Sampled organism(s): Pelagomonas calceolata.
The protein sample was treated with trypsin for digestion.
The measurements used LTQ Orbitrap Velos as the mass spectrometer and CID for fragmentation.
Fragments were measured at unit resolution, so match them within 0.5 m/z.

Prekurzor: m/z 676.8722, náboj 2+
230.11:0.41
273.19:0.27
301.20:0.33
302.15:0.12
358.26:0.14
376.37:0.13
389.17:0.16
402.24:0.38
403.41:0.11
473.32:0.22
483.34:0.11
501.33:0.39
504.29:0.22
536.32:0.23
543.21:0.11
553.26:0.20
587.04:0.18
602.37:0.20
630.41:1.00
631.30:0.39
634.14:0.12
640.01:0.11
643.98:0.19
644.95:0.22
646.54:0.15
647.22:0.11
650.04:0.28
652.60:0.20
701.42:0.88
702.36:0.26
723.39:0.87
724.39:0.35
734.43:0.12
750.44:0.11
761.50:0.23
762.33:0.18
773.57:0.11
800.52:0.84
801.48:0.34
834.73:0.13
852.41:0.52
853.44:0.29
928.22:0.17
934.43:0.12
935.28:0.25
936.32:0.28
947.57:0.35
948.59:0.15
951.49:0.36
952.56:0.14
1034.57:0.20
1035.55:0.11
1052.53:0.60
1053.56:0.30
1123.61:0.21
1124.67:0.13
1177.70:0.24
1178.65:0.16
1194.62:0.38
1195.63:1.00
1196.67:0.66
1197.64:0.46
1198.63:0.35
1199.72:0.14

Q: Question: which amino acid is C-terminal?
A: R, arginine.

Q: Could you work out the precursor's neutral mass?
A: Subtract 1.00728 from the m/z and multiply the result by 2: 1351.730 Da.

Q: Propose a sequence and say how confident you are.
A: [TMT6plex]-ATVEAVFSGSR
Estimated confidence: 0.99

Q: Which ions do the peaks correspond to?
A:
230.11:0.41 [n/a]
273.19:0.27 [a1]
301.20:0.33 [b1]
302.15:0.12 [n/a]
358.26:0.14 [n/a]
376.37:0.13 [n/a]
389.17:0.16 [y4-NH3]
402.24:0.38 [b2]
403.41:0.11 [b2 isotope]
473.32:0.22 [a3]
483.34:0.11 [b3-H2O]
501.33:0.39 [b3]
504.29:0.22 [n/a]
536.32:0.23 [n/a]
543.21:0.11 [n/a]
553.26:0.20 [y5]
587.04:0.18 [n/a]
602.37:0.20 [a4]
630.41:1.00 [b4]
631.30:0.39 [b4 isotope]
634.14:0.12 [n/a]
640.01:0.11 [n/a]
643.98:0.19 [n/a]
644.95:0.22 [n/a]
646.54:0.15 [n/a]
647.22:0.11 [n/a]
650.04:0.28 [n/a]
652.60:0.20 [n/a]
701.42:0.88 [b5]
702.36:0.26 [b5 isotope]
723.39:0.87 [y7]
724.39:0.35 [y7 isotope]
734.43:0.12 [n/a]
750.44:0.11 [n/a]
761.50:0.23 [n/a]
762.33:0.18 [n/a]
773.57:0.11 [n/a]
800.52:0.84 [b6]
801.48:0.34 [b6 isotope]
834.73:0.13 [n/a]
852.41:0.52 [y8]
853.44:0.29 [y8 isotope]
928.22:0.17 [n/a]
934.43:0.12 [y9-NH3]
935.28:0.25 [n/a]
936.32:0.28 [n/a]
947.57:0.35 [b7]
948.59:0.15 [b7 isotope]
951.49:0.36 [y9]
952.56:0.14 [y9 isotope]
1034.57:0.20 [b8]
1035.55:0.11 [n/a]
1052.53:0.60 [y10]
1053.56:0.30 [y10 isotope]
1123.61:0.21 [n/a]
1124.67:0.13 [n/a]
1177.70:0.24 [n/a]
1178.65:0.16 [n/a]
1194.62:0.38 [n/a]
1195.63:1.00 [n/a]
1196.67:0.66 [n/a]
1197.64:0.46 [n/a]
1198.63:0.35 [n/a]
1199.72:0.14 [n/a]

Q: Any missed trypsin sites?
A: None present.